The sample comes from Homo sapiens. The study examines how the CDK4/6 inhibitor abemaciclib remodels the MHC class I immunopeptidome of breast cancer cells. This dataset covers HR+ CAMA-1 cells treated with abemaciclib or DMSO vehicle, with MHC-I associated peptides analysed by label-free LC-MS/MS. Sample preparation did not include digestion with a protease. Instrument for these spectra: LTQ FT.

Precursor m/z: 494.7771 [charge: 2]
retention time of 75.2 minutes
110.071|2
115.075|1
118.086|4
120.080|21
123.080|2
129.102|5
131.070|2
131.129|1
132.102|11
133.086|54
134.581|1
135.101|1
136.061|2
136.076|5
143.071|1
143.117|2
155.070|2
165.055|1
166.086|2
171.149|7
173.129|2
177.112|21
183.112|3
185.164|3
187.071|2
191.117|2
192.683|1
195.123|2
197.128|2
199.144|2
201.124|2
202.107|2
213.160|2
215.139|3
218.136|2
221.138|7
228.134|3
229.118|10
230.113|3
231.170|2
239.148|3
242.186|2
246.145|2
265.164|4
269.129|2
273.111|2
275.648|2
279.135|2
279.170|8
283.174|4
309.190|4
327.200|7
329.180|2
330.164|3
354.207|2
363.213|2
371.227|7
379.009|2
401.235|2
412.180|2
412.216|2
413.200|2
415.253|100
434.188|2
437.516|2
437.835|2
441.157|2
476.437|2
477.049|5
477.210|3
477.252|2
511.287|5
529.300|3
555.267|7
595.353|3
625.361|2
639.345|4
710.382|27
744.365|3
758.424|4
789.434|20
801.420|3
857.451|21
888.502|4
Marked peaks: {"F immonium": 120.080, "y1": 132.102, "b2": 242.186, "y2": 279.170, "int. PDGAA": 412.180, "b5": 511.287, "b7": 639.345, "b8": 710.382, "b9": 857.451}
Assignment: KLGPDGAAFL
Conf.: 99%
Formula: C46H73N11O13
Explained intensity: 21%
Bonds covered: 5 of 9
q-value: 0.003
Protein: TRPM8 channel-associated factor 1 (TCAF1, Q9Y4C2)
Residues: 439-448
Protein's organism: Homo sapiens
Order not fixed by the main ion series: K1-L2, G3-D5, G6-A7